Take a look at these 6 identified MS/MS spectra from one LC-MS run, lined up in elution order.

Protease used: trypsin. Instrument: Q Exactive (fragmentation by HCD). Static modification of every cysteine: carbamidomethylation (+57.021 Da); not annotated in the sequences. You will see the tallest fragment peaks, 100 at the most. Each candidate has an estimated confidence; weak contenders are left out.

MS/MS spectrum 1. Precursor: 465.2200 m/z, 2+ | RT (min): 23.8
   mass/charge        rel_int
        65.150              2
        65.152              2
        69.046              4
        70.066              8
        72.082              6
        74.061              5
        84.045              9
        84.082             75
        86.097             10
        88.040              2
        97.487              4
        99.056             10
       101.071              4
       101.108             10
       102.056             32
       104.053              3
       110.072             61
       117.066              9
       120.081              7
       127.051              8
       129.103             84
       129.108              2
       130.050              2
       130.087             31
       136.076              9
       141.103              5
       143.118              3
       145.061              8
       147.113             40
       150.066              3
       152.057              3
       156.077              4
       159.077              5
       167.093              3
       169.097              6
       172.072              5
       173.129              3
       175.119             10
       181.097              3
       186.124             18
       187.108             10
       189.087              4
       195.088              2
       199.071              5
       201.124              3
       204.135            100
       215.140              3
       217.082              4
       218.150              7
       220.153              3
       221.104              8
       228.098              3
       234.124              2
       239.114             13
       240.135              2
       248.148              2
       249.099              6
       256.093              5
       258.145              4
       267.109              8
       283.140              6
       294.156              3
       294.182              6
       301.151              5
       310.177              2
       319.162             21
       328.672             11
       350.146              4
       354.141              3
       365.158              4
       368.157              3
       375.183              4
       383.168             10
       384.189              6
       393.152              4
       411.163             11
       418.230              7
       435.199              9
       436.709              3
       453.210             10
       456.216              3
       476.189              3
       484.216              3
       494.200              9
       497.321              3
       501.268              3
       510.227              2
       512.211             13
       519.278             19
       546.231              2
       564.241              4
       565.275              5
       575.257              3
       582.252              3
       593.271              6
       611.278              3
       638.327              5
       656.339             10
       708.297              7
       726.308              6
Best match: GSEHTVDGK
Assignment confidence: very strong
Modified residues: none
Theoretical neutral mass: 928.4250 Da
Fragment matches:
mz,ion
147.113,y1+
204.135,y2+
319.162,y3+
418.230,y4+
519.278,y5+
656.339,y6+
328.672,y6++
436.709,y8++
145.061,b2+
411.163,b4+
512.211,b5+
611.278,b6+
726.308,b7+
129.103,y1-H2O+
130.087,y1-NH3+
186.124,y2-H2O+
187.108,y2-NH3+
301.151,y3-H2O+
501.268,y5-H2O+
638.327,y6-H2O+
384.189,y7-H2O++
127.051,b2-H2O+
256.093,b3-H2O+
393.152,b4-H2O+
494.200,b5-H2O+
593.271,b6-H2O+
708.297,b7-H2O+
117.066,a2+
383.168,a4+
484.216,a5+
456.216,parent-H2O++
173.129,internal TV-CO
189.087,internal SE-CO
199.071,internal SE-H2O
201.124,internal TV
217.082,internal SE
221.104,internal HT-H2O
239.114,internal HT
249.099,internal EH-H2O
267.109,internal EH
350.146,internal EHT-H2O
354.141,internal SEH
368.157,internal EHT
453.210,internal HTVD
72.082,imm(V)
74.061,imm(T)
84.045,imm(E-H2O)
84.082,imm(K-NH3)
88.040,imm(D)
101.108,imm(K)
102.056,imm(E)
110.072,imm(H)

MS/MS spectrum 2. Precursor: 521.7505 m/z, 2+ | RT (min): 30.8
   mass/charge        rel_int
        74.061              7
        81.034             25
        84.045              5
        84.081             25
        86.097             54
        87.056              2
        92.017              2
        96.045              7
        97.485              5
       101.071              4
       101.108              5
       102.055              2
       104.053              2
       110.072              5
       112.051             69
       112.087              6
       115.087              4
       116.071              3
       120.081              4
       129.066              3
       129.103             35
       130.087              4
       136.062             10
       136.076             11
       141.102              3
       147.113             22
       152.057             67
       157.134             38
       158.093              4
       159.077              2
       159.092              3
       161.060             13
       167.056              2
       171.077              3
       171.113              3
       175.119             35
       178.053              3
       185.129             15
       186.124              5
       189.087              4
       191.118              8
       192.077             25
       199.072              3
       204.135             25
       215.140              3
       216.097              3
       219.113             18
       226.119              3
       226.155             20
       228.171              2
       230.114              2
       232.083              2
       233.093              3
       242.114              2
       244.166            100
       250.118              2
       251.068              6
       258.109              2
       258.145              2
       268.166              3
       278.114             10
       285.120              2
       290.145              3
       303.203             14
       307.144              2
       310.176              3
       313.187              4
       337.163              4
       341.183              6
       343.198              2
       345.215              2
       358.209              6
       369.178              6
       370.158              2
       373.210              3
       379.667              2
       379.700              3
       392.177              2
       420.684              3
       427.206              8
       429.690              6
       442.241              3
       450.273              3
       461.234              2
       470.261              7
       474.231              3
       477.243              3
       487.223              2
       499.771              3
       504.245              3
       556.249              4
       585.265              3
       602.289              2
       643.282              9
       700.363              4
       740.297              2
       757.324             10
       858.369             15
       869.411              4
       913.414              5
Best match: ALTNSEHDR
Assignment confidence: very strong
Modified residues: none
Theoretical neutral mass: 1041.4839 Da
Fragment matches:
mz,ion
175.119,y1+
290.145,y2+
427.206,y3+
556.249,y4+
643.282,y5+
757.324,y6+
858.369,y7+
429.690,y7++
185.129,b2+
158.093,y1-NH3+
740.297,y6-NH3+
370.158,y6-H2O++
420.684,y7-H2O++
268.166,b3-H2O+
157.134,a2+
74.061,imm(T)
84.045,imm(E-H2O)
86.097,imm(L/I)
87.056,imm(N)
102.055,imm(E)
110.072,imm(H)
112.087,imm(R-NH3)

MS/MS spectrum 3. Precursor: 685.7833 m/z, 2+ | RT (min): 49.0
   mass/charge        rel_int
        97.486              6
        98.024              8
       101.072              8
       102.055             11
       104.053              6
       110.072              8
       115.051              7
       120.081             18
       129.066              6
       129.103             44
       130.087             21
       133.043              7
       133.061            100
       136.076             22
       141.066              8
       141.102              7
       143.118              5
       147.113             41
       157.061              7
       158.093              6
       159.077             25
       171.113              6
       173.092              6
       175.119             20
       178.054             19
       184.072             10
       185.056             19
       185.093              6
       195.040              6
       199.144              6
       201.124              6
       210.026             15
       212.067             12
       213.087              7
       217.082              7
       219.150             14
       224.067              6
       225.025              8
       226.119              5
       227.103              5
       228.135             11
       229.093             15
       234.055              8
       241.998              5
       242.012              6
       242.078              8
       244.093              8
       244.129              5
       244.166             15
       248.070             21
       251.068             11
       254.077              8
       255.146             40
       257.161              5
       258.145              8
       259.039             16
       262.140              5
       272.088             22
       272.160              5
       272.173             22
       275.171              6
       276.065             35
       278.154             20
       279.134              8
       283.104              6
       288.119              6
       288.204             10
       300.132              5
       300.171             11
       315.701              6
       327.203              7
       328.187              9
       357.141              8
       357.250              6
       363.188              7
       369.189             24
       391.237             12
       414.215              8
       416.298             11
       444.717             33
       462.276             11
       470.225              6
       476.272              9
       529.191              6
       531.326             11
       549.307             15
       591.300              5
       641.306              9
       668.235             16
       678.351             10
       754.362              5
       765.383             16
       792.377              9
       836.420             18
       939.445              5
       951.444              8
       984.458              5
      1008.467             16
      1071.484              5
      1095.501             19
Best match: DCSGDASESALMK
Assignment confidence: very strong
Modified residues: only the fixed ones
Theoretical neutral mass: 1369.5490 Da
Fragment matches:
mz,ion
147.113,y1+
278.154,y2+
391.237,y3+
462.276,y4+
549.307,y5+
678.351,y6+
765.383,y7+
836.420,y8+
951.444,y9+
1008.467,y10+
1095.501,y11+
276.065,b2+
129.103,y1-H2O+
130.087,y1-NH3+
248.070,a2+
244.093,internal GDA
272.160,internal SAL
288.119,internal ASE
102.055,imm(E)
104.053,imm(M)
133.043,imm(C(cam))
Likely interfering peptide: NNASTEYDLTDK [z=2] - b2+ 229.093, y2+ 262.140, b3+ 300.132, y3+ 363.188, y4+ 476.272, y5+ 591.300, y6+ 754.362, y8+ 984.458, y9+ 1071.484

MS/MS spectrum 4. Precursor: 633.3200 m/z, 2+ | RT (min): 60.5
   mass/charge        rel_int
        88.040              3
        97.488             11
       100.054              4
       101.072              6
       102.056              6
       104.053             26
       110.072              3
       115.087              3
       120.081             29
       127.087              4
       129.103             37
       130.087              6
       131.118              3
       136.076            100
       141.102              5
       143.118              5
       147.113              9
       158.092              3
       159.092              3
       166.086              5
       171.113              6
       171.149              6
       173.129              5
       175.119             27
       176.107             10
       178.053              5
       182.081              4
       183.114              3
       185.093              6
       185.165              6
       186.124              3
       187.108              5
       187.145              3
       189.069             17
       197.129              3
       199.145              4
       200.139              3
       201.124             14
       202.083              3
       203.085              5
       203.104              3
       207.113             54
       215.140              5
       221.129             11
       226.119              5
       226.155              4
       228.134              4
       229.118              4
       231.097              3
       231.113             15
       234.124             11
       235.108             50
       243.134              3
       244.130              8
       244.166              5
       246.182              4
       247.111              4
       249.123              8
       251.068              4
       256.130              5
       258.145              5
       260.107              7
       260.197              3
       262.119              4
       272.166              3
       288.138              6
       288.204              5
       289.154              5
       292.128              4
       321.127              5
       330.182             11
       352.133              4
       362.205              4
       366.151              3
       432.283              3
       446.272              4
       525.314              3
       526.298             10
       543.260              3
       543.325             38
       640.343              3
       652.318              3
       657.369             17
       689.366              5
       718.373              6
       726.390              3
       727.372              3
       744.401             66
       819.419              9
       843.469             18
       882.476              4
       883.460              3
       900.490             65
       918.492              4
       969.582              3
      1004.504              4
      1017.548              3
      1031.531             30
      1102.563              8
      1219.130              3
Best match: YAMGVSNPSALR
Assignment confidence: very strong
Modified residues: none
Theoretical neutral mass: 1264.6234 Da
Fragment matches:
mz,ion
175.119,y1+
288.204,y2+
446.272,y4+
543.325,y5+
657.369,y6+
744.401,y7+
843.469,y8+
900.490,y9+
1031.531,y10+
1102.563,y11+
235.108,b2+
366.151,b3+
158.092,y1-NH3+
525.314,y5-H2O+
526.298,y5-NH3+
640.343,y6-NH3+
726.390,y7-H2O+
727.372,y7-NH3+
882.476,y9-H2O+
883.460,y9-NH3+
207.113,a2+
185.093,internal PS
187.108,internal VS
189.069,internal MG
202.083,internal SN
203.085,internal AM
226.119,internal GVS-H2O
244.130,internal GVS
256.130,internal PSA
260.107,internal AMG
288.138,internal MGV
104.053,imm(M)
136.076,imm(Y)

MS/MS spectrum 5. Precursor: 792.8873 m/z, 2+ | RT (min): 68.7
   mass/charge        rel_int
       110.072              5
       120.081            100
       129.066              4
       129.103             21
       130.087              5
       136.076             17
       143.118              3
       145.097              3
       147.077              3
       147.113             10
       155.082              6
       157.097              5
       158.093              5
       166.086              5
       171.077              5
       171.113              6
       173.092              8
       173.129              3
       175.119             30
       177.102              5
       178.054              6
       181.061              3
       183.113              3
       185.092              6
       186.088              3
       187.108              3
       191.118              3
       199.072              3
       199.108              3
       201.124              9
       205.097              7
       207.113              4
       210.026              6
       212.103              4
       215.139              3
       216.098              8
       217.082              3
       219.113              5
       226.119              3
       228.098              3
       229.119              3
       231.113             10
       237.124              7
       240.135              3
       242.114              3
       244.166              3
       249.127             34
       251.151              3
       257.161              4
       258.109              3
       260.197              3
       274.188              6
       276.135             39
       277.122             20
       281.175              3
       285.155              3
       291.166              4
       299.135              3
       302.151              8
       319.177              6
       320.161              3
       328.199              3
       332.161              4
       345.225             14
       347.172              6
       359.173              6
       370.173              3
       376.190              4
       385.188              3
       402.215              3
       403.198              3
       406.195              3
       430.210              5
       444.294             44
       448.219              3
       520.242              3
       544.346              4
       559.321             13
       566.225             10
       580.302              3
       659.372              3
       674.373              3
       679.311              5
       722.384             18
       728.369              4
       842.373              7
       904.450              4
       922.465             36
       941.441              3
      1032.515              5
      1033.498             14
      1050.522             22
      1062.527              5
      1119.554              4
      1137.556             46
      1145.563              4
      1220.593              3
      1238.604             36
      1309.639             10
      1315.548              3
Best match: AGFATSQEAYDVAVR
Assignment confidence: very strong
Modified residues: none
Theoretical neutral mass: 1583.7580 Da
Fragment matches:
mz,ion
175.119,y1+
274.188,y2+
345.225,y3+
444.294,y4+
559.321,y5+
722.384,y6+
922.465,y8+
1050.522,y9+
1137.556,y10+
1238.604,y11+
1309.639,y12+
129.066,b2+
276.135,b3+
347.172,b4+
448.219,b5+
158.093,y1-NH3+
257.161,y2-NH3+
328.199,y3-NH3+
904.450,y8-H2O+
1032.515,y9-H2O+
1033.498,y9-NH3+
1119.554,y10-H2O+
1220.593,y11-H2O+
430.210,b5-H2O+
319.177,a4+
143.118,internal VA-CO
145.097,internal AT-CO
155.082,internal AT-H2O
171.113,internal VA
173.092,internal AT
177.102,internal GF-CO
191.118,internal FA-CO
205.097,internal GF
216.098,internal SQ
219.113,internal FA
258.109,internal QE
302.151,internal FAT-H2O
320.161,internal FAT
120.081,imm(F)
136.076,imm(Y)

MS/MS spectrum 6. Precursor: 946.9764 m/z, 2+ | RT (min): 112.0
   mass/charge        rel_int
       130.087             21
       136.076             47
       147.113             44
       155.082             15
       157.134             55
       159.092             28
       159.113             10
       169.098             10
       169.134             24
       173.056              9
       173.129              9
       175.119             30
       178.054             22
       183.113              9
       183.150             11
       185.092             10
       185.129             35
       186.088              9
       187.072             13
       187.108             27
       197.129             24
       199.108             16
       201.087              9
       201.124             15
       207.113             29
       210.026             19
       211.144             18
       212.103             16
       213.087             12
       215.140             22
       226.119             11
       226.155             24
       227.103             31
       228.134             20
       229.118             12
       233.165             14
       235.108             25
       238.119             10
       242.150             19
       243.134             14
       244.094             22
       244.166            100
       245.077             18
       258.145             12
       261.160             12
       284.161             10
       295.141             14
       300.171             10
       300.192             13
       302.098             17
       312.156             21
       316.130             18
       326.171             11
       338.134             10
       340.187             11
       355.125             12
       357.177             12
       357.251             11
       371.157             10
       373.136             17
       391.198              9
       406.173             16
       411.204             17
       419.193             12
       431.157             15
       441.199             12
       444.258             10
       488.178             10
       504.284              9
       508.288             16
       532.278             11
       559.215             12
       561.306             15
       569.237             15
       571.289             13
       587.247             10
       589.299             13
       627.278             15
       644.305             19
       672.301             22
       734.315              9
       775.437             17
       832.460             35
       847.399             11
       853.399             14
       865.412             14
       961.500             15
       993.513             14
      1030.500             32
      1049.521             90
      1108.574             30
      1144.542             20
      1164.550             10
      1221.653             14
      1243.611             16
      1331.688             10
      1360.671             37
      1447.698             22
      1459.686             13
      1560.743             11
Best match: IAGDEWLFEGPGTYIPK
Assignment confidence: very strong
Modified residues: none
Theoretical neutral mass: 1891.9356 Da
Fragment matches:
mz,ion
147.113,y1+
244.166,y2+
357.251,y3+
775.437,y7+
832.460,y8+
961.500,y9+
1108.574,y10+
1221.653,y11+
185.129,b2+
242.150,b3+
357.177,b4+
672.301,b6+
130.087,y1-NH3+
226.155,y2-H2O+
157.134,a2+
644.305,a6+
212.103,internal GPG
244.094,internal AGD
302.098,internal GDE
373.136,internal AGDE
419.193,internal PGTY
431.157,internal DEW
488.178,internal GDEW
532.278,internal PGTYI
136.076,imm(Y)
159.092,imm(W)